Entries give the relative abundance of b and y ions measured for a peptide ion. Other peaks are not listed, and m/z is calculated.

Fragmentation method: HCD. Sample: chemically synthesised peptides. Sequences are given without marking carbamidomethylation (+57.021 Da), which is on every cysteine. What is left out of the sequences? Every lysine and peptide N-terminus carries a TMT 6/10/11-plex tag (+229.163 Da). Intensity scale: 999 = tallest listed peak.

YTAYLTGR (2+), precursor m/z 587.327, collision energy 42
175.119 999 y1+
232.140 270 y2+
333.188 200 y3+
393.234 390 b1+
446.272 120 y4+
494.281 360 b2+
565.318 989 b3+
609.336 80 y5+
680.373 110 y6+
728.382 579 b4+
781.420 160 y7+
841.466 110 b5+
942.513 20 b6+

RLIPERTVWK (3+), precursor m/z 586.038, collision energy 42
193.639 40 b1++
306.723 30 b3++
355.250 30 b4++
376.276 999 y1+
386.271 260 b1+
419.771 60 b5++
459.790 190 y5++
497.822 130 b6++
499.355 90 b2+
562.355 669 y2+
572.837 100 y7++
612.439 70 b3+
629.379 80 y8++
661.423 220 y3+
685.922 160 y9++
690.919 80 b9++
762.471 200 y4+
838.535 100 b5+
1144.668 30 y7+

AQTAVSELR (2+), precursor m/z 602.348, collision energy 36
175.119 949 y1+
288.203 739 y2+
301.207 330 b1+
417.246 30 y3+
429.266 290 b2+
504.278 110 y4+
530.314 250 b3+
601.351 769 b4+
603.346 120 y5+
674.383 190 y6+
700.419 649 b5+
775.431 280 y7+
787.451 350 b6+
903.489 370 y8+
916.494 999 b7+
1029.578 400 b8+

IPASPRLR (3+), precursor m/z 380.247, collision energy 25
175.119 240 y1+
271.182 130 y4++
288.203 80 y2+
314.698 20 y5++
343.254 699 b1+
350.217 20 y6++
398.743 999 y7++
426.269 240 b6++
440.307 10 b2+
482.811 80 b7++
511.344 549 b3+
541.357 60 y4+
598.376 170 b4+
628.389 30 y5+
699.426 20 y6+
796.479 120 y7+

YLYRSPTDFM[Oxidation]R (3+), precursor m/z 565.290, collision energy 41
175.119 400 y1+
393.234 340 b1+
413.245 250 b4++
456.761 60 b5++
469.223 30 y3+
506.318 460 b2+
555.811 50 b7++
584.250 10 y4+
613.324 999 b8++
669.381 190 b3+
685.297 20 y5+
686.859 80 b9++
782.350 10 y6+
825.482 10 b4+
1225.641 20 b8+

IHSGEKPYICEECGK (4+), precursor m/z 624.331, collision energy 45
217.152 10 y2++
240.660 230 b2++
284.176 190 b3++
297.168 50 y3++
312.687 150 b4++
343.254 539 b1+
370.894 480 b6+++
376.276 320 y1+
377.208 250 b5++
403.245 180 b7+++
433.297 999 y2+
457.599 50 b8+++
480.313 360 b2+
555.837 799 b6++
567.345 90 b3+
593.328 639 y3+
604.364 90 b7++
624.367 90 b4+
685.895 270 b8++
722.370 230 y4+
742.437 60 b9++
753.409 210 b5+
822.453 20 b10++
851.413 90 y5+
1011.444 60 y6+
1110.667 10 b6+